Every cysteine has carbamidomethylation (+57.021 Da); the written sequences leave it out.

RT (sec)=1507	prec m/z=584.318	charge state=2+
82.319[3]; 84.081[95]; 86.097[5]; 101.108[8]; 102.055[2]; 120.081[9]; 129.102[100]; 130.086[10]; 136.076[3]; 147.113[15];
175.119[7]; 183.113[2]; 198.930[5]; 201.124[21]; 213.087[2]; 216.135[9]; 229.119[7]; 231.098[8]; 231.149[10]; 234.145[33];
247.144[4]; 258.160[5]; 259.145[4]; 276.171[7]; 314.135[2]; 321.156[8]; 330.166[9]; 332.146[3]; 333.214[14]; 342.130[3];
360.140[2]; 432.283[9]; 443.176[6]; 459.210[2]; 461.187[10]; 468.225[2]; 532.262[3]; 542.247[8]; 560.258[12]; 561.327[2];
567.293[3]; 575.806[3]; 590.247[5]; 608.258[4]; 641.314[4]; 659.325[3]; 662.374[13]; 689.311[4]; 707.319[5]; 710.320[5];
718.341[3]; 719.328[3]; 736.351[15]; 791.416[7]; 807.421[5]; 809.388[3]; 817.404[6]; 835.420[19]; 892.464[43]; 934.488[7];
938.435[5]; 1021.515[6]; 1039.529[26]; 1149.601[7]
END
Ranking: {"KFTETEVVSK": "almost certain"}
PTMs: none; Monoisotopic mass: 1166.6183 Da; Intensity explained: 81%; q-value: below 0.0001; Protein: Antigen TyF1 (FUT82_14230, A0A0B7GSH7); Location: 86-95
Annotated peaks: K-NH3 immonium 84.08, a_1 101.11, E immonium 102.06, F immonium 120.08, y_1-H2O 129.10, y_1-NH3 130.09, y_1 147.11, EV-CO internal 201.12, TE-H2O internal 213.09, y_2-H2O 216.14, EV internal 229.12, TE internal 231.10, y_2 234.15, b_2-H2O 258.16, b_2-NH3 259.15, b_2 276.17, TET-H2O internal 314.14, TEV internal 330.17, TET internal 332.15, y_3 333.21, ETE-H2O internal 342.13, ETE internal 360.14, y_4 432.28, ETEV internal 459.21, TETE internal 461.19, y_5 561.33, p-NH3++ 575.81, y_6 662.37, b_6-H2O 718.34, b_6-NH3 719.33, b_6 736.35, y_7 791.42, a_7 807.42, b_7-H2O 817.40, b_7 835.42, y_8 892.46, b_8 934.49, b_9 1021.52, y_9 1039.53

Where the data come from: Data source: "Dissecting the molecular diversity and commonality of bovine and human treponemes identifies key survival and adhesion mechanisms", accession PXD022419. Experimental condition: organism: Treponema phagedenis; material: cell pellet. Digestion enzyme: trypsin. The instrument in this experiment was Q Exactive.